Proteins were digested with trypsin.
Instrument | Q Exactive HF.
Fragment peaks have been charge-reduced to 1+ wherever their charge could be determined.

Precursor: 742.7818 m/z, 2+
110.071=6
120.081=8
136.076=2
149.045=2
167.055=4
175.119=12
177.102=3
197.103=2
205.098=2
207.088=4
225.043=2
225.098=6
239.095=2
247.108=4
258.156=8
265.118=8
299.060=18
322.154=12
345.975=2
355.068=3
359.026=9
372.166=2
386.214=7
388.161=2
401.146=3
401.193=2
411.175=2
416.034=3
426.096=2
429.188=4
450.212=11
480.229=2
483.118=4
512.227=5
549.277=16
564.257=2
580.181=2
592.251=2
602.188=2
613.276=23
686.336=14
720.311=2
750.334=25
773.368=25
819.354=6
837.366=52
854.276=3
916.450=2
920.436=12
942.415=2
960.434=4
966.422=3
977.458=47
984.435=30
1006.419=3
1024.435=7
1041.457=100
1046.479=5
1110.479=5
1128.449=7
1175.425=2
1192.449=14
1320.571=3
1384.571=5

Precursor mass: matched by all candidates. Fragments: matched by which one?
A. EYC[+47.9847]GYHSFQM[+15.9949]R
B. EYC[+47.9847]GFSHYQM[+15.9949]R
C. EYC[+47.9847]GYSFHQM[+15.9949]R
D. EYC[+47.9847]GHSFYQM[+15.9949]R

(B)

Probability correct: 0.90
Interpreted peaks:
1041.457: y8+
837.366: y6+
977.458: y8-CH4SO+
984.435: y7+
750.334: y5+
773.368: y6-CH4SO+
613.276: y4+
549.277: y4-CH4SO+
1192.449: y9+
686.336: y5-CH4SO+
175.119: y1+
322.154: y2+
920.436: y7-CH4SO+
450.212: y3+
120.081: imm. F
265.118: a2+
258.156: y2-CH4SO+
1128.449: y9-CH4SO+
386.214: y3-CH4SO+
1024.435: y8-NH3+
225.098: internal SH
110.071: imm. H
819.354: y6-H2O+
512.227: y8-H2O++
483.118: b4-H2O+
429.188: internal HYQ
207.088: internal SH-H2O
177.102: internal GF-CO
966.422: y7-H2O+
854.276: b7-H2O+
372.166: internal FSH
136.076: imm. Y
205.098: internal GF
197.103: internal SH-CO
426.096: b3-H2O+
1175.425: y9-NH3+
388.161: internal SHY